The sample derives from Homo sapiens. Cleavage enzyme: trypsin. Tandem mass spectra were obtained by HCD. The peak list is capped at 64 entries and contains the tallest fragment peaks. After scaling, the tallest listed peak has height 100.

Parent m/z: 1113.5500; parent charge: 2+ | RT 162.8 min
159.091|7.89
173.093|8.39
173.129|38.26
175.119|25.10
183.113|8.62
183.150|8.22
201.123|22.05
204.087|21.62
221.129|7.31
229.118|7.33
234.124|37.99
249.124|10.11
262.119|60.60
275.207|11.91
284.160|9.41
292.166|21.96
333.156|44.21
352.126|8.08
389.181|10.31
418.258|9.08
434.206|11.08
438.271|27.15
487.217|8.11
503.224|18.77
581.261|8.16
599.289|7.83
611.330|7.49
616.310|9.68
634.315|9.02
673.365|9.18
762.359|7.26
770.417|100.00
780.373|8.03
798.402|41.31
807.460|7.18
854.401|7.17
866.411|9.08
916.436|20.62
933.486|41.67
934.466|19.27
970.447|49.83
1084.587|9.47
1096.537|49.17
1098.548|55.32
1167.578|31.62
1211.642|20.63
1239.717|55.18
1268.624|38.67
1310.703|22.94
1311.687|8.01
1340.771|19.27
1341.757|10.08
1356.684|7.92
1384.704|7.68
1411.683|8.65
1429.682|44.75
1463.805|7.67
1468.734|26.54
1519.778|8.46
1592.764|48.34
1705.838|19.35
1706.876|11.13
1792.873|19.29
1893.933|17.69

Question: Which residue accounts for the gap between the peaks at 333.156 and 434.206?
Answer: Measured gap 101.050 versus residue mass 101.048: a match to threonine (T).

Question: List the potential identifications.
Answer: NFATSLYSMIKGDTSGDYKK
Estimated probability: 0.99

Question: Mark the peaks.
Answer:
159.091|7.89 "none"
173.093|8.39 "int AT"
173.129|38.26 "int SL-CO"
175.119|25.10 "none"
183.113|8.62 "int SL-H2O"
183.150|8.22 "none"
201.123|22.05 "int SL"
204.087|21.62 "none"
221.129|7.31 "none"
229.118|7.33 "none"
234.124|37.99 "a2"
249.124|10.11 "none"
262.119|60.60 "b2"
275.207|11.91 "y2"
284.160|9.41 "none"
292.166|21.96 "int YK"
333.156|44.21 "b3"
352.126|8.08 "none"
389.181|10.31 "none"
418.258|9.08 "none"
434.206|11.08 "b4"
438.271|27.15 "y3"
487.217|8.11 "none"
503.224|18.77 "b5-H2O"
581.261|8.16 "none"
599.289|7.83 "none"
611.330|7.49 "none"
616.310|9.68 "b6-H2O"
634.315|9.02 "b6"
673.365|9.18 "none"
762.359|7.26 "none"
770.417|100.00 "none"
780.373|8.03 "none"
798.402|41.31 "y7"
807.460|7.18 "none"
854.401|7.17 "none"
866.411|9.08 "b8-H2O"
916.436|20.62 "none"
933.486|41.67 "none"
934.466|19.27 "none"
970.447|49.83 "y9"
1084.587|9.47 "none"
1096.537|49.17 "none"
1098.548|55.32 "y10"
1167.578|31.62 "none"
1211.642|20.63 "y11"
1239.717|55.18 "none"
1268.624|38.67 "none"
1310.703|22.94 "none"
1311.687|8.01 "none"
1340.771|19.27 "none"
1341.757|10.08 "none"
1356.684|7.92 "none"
1384.704|7.68 "none"
1411.683|8.65 "none"
1429.682|44.75 "y13"
1463.805|7.67 "none"
1468.734|26.54 "none"
1519.778|8.46 "none"
1592.764|48.34 "y14"
1705.838|19.35 "y15"
1706.876|11.13 "none"
1792.873|19.29 "y16"
1893.933|17.69 "y17"

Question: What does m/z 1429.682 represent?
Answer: Peak at m/z 1429.682, assigned y13: the last 13 residues (SMIKGDTSGDYKK), charge 1+.